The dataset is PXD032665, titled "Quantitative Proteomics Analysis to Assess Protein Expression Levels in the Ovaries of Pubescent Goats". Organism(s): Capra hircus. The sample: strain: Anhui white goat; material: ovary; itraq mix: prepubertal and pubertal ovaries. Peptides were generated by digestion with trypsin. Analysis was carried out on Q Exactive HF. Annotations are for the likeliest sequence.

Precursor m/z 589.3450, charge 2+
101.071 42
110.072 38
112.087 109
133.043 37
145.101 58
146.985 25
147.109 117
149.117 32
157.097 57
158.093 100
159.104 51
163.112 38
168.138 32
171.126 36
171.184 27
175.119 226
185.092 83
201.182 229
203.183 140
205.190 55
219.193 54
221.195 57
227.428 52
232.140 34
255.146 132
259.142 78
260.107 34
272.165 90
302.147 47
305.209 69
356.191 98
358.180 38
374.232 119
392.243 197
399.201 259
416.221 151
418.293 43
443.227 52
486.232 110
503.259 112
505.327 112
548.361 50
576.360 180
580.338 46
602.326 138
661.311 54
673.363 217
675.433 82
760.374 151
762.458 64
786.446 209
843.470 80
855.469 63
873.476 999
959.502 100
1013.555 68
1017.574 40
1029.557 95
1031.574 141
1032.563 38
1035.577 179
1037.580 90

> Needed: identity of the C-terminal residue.
Arginine, R.

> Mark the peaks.
175.12 y1 +R | 232.14 y2 +G | 416.22 y4 +PS | 503.26 y5 +S | 602.33 y6 +V | 673.36 y7 +A | 786.45 y8 +L | 392.24 b1 +(itraq8)-S | 505.33 b2 +L | 576.36 b3 +A | 675.43 b4 +V | 762.46 b5 +S | 158.09 y1-NH3 | 302.15 y3-NH3 | 399.20 y4-NH3 | 486.23 y5-NH3 | 580.34 p-H2O^2+ | 112.09 imm R-NH3

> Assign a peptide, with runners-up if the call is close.
#1 (itraq8)-SLAVSPSGR (99%)

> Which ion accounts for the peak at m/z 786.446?
m/z 786.446 represents y8, namely the last 8 residues (LAVSPSGR), charge 1+.

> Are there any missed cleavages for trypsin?
None were missed.

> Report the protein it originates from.
WD repeat-containing protein 81 (WDR81, A0A452G9D8), residues 1782 to 1790 (other genes whose proteins hold it: 1).

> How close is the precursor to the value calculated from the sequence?
m/z calculated: 589.3457. Resulting error: -1.3 ppm.